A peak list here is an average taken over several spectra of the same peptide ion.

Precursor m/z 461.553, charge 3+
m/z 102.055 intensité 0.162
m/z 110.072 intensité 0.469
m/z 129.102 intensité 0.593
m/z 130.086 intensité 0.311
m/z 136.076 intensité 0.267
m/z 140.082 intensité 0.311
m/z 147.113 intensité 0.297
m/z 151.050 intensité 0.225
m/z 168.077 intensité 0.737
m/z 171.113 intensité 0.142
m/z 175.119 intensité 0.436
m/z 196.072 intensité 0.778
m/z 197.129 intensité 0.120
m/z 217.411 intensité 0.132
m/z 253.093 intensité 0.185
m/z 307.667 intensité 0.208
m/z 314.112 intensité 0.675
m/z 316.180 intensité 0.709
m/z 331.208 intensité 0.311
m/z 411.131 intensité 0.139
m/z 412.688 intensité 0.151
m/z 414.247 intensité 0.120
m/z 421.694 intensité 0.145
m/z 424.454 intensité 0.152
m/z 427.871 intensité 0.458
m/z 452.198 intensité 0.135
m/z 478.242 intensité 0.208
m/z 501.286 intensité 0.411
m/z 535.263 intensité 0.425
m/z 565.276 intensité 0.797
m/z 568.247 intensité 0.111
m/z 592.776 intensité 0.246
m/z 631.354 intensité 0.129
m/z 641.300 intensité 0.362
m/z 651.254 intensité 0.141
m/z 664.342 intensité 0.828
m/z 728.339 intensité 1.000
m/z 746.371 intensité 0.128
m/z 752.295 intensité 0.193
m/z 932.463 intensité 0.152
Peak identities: 102.06 is imm E, 110.07 is imm H, 129.10 is y1-H2O, 130.09 is y1-NH3, 147.11 is y1, 171.11 is a2, 307.67 is y5-NH3(2+), 316.18 is y5(2+), 427.87 is y10(3+), 535.26 is y8(2+), 592.78 is y9(2+), 631.35 is y5, 641.30 is y10(2+), 651.25 is PDHWD internal, 746.37 is y6, 752.30 is b6, 932.46 is y7
Possible identities:
* TPDHWDQRAEK: 99%
Theoretical neutral mass: 1381.6375 Da
Intensity explained: 38%
Bond coverage: 7 of 10

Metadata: This one is from Escherichia coli. Method used for fragmentation: HCD.